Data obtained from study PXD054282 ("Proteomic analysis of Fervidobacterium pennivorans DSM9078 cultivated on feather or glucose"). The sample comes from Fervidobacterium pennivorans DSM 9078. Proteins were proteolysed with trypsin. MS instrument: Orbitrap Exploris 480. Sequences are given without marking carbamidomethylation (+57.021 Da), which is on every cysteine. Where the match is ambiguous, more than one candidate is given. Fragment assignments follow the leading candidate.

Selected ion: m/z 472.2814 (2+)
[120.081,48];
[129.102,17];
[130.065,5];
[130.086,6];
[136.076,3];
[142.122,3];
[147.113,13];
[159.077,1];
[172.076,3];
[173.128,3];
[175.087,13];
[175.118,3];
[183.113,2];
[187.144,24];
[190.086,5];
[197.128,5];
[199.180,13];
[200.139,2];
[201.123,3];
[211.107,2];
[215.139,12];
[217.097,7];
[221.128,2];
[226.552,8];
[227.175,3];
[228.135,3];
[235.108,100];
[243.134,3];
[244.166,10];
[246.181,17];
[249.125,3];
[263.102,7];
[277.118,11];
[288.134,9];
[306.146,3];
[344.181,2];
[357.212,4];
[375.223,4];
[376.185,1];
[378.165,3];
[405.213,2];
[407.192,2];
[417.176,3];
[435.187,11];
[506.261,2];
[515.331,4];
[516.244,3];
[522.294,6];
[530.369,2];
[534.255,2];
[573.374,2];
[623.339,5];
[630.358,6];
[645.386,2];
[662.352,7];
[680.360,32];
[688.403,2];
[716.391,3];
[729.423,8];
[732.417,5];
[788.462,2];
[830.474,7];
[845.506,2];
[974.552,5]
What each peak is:
175.118 → y1
515.331 → y4
630.358 → y5
729.423 → y6
830.474 → y7
215.139 → b2
197.128 → b2-H2O
187.144 → a2
Top hit: ITVDLLNR
How sure: 85%
Modified residues: none
Chemical formula: C41H74N12O13
Calculated monoisotopic mass: 942.5498 Da
Explained intensity: 13%
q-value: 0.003
From protein: PpiC domain-containing protein (Ferpe_1476, H9UDF2)
Species: Fervidobacterium pennivorans
Neutral mass: 942.548 Da
Termini: one end was not made by the enzyme
Order taken from the database: L5-N7